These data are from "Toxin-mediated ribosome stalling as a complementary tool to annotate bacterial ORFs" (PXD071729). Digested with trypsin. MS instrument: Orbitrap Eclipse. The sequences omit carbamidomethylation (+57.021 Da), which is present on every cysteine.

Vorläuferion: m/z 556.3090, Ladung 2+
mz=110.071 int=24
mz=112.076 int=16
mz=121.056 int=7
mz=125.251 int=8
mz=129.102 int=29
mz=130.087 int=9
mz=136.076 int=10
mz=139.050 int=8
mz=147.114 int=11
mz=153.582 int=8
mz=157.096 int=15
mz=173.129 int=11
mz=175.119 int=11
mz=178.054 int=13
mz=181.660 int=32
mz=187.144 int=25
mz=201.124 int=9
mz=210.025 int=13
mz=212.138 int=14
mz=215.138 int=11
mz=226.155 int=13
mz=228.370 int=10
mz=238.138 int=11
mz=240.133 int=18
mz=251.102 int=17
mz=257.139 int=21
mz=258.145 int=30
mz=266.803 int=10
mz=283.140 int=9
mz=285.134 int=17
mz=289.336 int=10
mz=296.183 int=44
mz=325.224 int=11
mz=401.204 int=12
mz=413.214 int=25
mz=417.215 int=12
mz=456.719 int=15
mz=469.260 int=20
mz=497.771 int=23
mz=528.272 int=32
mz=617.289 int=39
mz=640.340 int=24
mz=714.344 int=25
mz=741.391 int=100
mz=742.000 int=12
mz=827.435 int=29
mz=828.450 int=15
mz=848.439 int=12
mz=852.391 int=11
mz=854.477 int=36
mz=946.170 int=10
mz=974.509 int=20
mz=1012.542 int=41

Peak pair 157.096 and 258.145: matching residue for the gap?
Observed difference: 101.049. Matching residue: threonine (T). Residue mass: 101.048.

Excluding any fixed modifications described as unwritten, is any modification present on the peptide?
No, none to report.

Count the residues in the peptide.
10 residues long.

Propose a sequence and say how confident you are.
1. VGTLTNLHEK: 99%

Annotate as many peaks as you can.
{"110.07": "imm. H", "129.10": "a2", "130.09": "y1-NH3", "147.11": "y1", "157.10": "b2", "240.13": "b3-H2O", "258.15": "b3", "413.21": "y3", "469.26": "y8-H2O++", "497.77": "y9-H2O++", "640.34": "y5", "741.39": "y6", "854.48": "y7", "1012.54": "y9"}